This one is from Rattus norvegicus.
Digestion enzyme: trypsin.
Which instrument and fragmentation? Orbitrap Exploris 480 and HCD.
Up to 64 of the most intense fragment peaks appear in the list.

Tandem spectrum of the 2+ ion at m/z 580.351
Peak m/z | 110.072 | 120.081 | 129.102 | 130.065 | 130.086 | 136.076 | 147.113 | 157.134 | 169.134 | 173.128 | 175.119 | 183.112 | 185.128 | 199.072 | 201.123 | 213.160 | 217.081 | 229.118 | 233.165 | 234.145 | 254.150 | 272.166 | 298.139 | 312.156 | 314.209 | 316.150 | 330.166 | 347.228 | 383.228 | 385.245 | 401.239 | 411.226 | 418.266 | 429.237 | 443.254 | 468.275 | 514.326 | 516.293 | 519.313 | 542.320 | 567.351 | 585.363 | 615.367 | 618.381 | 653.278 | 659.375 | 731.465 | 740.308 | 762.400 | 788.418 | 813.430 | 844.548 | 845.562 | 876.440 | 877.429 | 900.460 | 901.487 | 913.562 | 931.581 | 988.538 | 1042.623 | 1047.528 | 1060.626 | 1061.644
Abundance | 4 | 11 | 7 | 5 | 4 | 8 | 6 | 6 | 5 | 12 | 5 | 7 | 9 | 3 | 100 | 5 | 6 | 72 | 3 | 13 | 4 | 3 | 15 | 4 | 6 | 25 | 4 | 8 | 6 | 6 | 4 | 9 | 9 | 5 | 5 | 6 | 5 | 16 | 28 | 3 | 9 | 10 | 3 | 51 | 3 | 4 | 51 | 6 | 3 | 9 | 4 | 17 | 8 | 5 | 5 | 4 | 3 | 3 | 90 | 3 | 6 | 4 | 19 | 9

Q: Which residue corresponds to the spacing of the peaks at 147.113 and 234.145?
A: The difference is 87.032, which corresponds to serine (S), residue mass 87.032.

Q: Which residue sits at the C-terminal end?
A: K, lysine.

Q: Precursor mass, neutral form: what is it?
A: From (m/z − 1.00728) × 2 we get 1158.687 Da.

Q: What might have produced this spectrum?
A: VESLLVTAISK
Probability: 99%
Also possible: none in contention

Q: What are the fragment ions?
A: y1-H2O at 129.10, y1-NH3 at 130.09, y1 at 147.11, AI-CO internal at 157.13, AI internal at 185.13, ES-H2O internal at 199.07, a2 at 201.12, LV internal at 213.16, ES internal at 217.08, b2 at 229.12, y2 at 234.15, b3-H2O at 298.14, ESL-H2O internal at 312.16, SLL internal at 314.21, b3 at 316.15, ESL internal at 330.17, y3 at 347.23, LVTA internal at 385.25, y4-NH3 at 401.24, b4-H2O at 411.23, y4 at 418.27, b4 at 429.24, a5 at 514.33, y5 at 519.31, b5 at 542.32, y6 at 618.38, y7 at 731.47, y8 at 844.55, y9 at 931.58, y10-H2O at 1042.62, y10 at 1060.63

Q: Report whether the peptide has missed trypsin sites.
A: None present.